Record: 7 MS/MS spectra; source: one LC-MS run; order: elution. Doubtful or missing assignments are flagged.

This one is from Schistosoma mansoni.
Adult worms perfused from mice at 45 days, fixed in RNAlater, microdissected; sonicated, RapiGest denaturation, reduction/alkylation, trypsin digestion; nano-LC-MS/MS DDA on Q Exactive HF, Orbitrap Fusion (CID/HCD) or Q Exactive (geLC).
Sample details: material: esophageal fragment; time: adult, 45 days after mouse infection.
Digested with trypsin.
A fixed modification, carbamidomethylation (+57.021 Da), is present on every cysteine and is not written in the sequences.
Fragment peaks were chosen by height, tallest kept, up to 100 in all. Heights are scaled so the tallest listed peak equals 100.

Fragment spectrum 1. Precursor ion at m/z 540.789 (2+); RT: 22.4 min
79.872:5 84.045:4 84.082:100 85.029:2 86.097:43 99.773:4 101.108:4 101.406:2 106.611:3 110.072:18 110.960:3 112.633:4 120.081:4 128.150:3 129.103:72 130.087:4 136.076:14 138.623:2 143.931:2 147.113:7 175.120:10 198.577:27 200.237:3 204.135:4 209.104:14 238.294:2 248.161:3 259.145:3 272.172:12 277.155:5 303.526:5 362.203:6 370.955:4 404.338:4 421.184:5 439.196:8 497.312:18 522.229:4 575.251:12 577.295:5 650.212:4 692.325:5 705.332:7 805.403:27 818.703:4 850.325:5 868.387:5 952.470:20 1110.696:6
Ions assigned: 84.082: immonium K-NH3; 129.103: y1-H2O; 86.097: immonium L/I; 805.403: y7; 952.470: y8; 147.113: y1; 362.203: y3; 577.295: y5; 692.325: y6; 101.108: a1; 130.087: y1-NH3; 120.081: immonium F; 248.161: y2; 259.145: b2-NH3
Likeliest peptide: KFLDNTNTK
Estimated confidence: 99%
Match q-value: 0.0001 | Organism: Schistosoma mansoni

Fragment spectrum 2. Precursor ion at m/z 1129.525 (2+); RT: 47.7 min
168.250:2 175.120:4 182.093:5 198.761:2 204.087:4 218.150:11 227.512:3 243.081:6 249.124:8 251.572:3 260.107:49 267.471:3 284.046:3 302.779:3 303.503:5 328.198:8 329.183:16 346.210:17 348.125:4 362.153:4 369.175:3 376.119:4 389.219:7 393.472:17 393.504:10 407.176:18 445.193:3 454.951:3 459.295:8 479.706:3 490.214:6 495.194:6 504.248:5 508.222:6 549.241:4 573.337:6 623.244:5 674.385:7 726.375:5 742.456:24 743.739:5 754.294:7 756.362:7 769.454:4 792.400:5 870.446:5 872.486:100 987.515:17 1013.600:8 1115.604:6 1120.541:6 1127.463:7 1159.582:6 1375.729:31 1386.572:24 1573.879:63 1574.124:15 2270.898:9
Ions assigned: 872.486: y8; 260.107: b2; 1375.729: y12; 1386.572: b11; 407.176: b3; 987.515: y9; 346.210: y3; 329.183: y3-NH3; 218.150: y2; 328.198: y3-H2O; 459.295: y4; 249.124: int(FT); 674.385: y6; 754.294: b6; 389.219: int(PYK); 508.222: b4; 573.337: y5; 1115.604: y10; 243.081: b2-NH3; 495.194: int(FTMD); 490.214: b4-H2O; 504.248: int(PYKD); 376.119: int(MDE); 348.125: int(TMD)
Likeliest peptide: MQFTMDEPYKDPTTNIQAK
Estimated confidence: 99%
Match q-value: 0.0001 | Organism: Schistosoma mansoni

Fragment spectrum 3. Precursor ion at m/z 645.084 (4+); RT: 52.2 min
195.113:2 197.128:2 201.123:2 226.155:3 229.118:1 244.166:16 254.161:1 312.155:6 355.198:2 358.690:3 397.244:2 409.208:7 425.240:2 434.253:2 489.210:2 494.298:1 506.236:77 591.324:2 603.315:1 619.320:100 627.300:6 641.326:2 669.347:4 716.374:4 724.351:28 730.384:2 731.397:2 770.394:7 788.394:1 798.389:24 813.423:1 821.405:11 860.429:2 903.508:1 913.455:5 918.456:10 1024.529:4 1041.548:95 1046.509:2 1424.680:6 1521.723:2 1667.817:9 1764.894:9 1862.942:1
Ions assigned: 619.320: b5; 1041.548: y9; 506.236: b4; 244.166: y2; 1764.894: y16; 409.208: int(PPVD); 627.300: int(PVDISD); 312.155: int(PVD); 1024.529: y9-NH3; 669.347: int(PRFPGN); 716.374: b6; 358.690: b6++; 226.155: y2-H2O; 197.128: int(PV); 591.324: a5; 641.326: y6; 425.240: int(PVDI); 201.123: int(IS); 489.210: b4-NH3; 355.198: y3-H2O; 195.113: int(PP); 254.161: int(PR); 788.394: y7; 813.423: b7; 603.315: int(PPPPVD); 229.118: int(DI)
Likeliest peptide: RAYDIPPPPVDISDPRFPGNEPK
Estimated confidence: 90%
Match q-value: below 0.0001 | Organism: Schistosoma mansoni

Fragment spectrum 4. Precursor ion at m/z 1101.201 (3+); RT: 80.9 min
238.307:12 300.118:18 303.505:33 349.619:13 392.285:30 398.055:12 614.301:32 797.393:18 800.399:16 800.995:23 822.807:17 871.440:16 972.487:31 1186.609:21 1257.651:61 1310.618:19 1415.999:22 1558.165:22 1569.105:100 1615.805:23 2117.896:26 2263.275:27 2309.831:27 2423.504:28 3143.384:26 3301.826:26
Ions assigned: 1257.651: y13; 614.301: y6; 972.487: y10; 1186.609: y12; 300.118: int(PSD); 800.399: y8; 871.440: y9
Likeliest peptide: SQVSM[+15.9949]GAPSDIALEAVDEDIATLTASVHSASGR
Estimated confidence: 60%

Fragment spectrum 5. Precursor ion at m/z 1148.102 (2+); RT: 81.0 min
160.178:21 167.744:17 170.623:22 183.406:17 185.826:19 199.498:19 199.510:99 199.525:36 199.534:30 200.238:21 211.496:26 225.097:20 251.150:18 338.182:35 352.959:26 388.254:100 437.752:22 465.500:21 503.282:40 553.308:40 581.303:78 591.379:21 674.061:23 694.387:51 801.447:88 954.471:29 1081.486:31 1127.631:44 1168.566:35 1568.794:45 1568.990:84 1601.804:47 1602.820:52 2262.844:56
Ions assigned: 388.254: y4; 801.447: y8; 581.303: b5; 1602.820: y15 M+1; 694.387: b6; 1601.804: y15; 1127.631: y11; 503.282: y5; 553.308: a5; 1168.566: b10; 338.182: int(SHL); 954.471: b8
Likeliest peptide: DKSHLIMEVDNVLGQLDGALK
Estimated confidence: 90%
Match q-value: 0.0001

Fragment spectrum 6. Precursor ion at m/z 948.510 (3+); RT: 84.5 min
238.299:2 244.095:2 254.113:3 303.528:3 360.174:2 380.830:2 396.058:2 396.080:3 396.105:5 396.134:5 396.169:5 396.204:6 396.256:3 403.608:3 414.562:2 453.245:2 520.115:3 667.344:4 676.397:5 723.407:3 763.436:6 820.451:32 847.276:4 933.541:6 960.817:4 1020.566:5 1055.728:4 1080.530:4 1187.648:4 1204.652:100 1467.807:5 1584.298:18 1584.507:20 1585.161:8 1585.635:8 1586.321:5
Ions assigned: 1204.652: y12; 820.451: y8; 763.436: y7; 933.541: y9; 1020.566: y10; 676.397: y6; 667.344: int(PNQLVD); 453.245: int(LPNQ); 244.095: int(NE)
Likeliest peptide: GLLPNQLVDAVNEYLPSSLGSSSTIIR
Estimated confidence: 60%

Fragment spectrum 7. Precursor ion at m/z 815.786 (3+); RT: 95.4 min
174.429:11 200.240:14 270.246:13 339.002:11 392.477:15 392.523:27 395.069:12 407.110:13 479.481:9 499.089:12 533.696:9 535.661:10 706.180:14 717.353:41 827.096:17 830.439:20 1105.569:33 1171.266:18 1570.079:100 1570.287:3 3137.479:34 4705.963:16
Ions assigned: 717.353: y6; 1105.569: y9; 830.439: y7
Likeliest peptide: QLEIISVPTVLFFQLGEEINR
Estimated confidence: 60%